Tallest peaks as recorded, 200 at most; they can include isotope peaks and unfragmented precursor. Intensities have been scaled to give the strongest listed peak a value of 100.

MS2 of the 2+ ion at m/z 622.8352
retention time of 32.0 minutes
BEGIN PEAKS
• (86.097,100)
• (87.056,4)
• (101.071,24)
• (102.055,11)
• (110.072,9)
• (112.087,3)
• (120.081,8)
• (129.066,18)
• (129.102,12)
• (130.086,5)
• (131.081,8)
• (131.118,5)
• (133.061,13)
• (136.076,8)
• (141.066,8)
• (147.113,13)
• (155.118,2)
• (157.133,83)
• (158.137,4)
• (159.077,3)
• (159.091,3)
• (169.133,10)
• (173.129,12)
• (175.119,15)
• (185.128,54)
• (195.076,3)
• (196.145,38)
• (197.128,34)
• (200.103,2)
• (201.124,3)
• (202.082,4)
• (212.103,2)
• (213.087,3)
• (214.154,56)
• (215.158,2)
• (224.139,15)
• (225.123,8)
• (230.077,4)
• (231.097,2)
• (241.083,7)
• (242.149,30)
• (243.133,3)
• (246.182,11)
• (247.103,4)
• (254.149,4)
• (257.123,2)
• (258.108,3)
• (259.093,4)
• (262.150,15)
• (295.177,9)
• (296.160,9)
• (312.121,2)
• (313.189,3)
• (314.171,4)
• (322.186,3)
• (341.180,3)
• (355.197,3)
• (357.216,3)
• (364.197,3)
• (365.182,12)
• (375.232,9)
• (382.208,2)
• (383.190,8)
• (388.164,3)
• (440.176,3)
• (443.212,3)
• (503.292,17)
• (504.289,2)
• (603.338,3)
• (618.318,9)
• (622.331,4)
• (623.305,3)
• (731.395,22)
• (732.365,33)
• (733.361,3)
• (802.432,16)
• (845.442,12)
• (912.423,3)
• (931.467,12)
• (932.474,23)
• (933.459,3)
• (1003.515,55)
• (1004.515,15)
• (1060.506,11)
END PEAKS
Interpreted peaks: 175.119: y1; 262.150: y2; 375.232: y3; 503.292: y4; 618.318: y5; 732.365: y6; 845.442: y7; 932.474: y8; 1003.515: y9; 242.149: b2; 313.189: b3; 224.139: b2-H2O; 225.123: b2-NH3; 295.177: b3-H2O; 296.160: b3-NH3; 382.208: b4-H2O; 383.190: b4-NH3; 101.071: a1; 214.154: a2; 131.081: int(AS-CO); 141.066: int(AS-H2O); 157.133: int(IA-CO); 159.077: int(AS); 173.129: int(SL-CO); 185.128: int(IA); 201.124: int(SL); 202.082: int(ND-CO); 230.077: int(ND); 86.097: imm L/I; 87.056: imm N; 112.087: imm R-NH3; 158.137: int(IA-CO) 13C; 215.158: a2 13C; 733.361: y6 13C; 1004.515: y9 13C
First choice: QIASLNDQISR (prob. 99%)
Chemical formula: C51H89N17O19
Mass error: +3.0 ppm
Share of listed intensity explained: 65%
Bonds covered: 9 of 10
Protein: Flagellar hook-associated protein 1 (flgK, P33235)
Residues: 175-185
Organism: Escherichia coli
Precursor neutral mass: 1243.656 Da
Residues the ladder does not order: Q1-I2

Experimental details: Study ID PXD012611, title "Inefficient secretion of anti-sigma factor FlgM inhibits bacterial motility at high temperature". Material from Escherichia coli was analysed. Conditions of this sample: run type: fraction series; material: cells; pool: peptides of all growth temperatures (37°C and 42°C); extract: high pH reversed-phase peptide fraction. The enzyme used for digestion was trypsin. Tandem mass spectra were obtained on Q Exactive.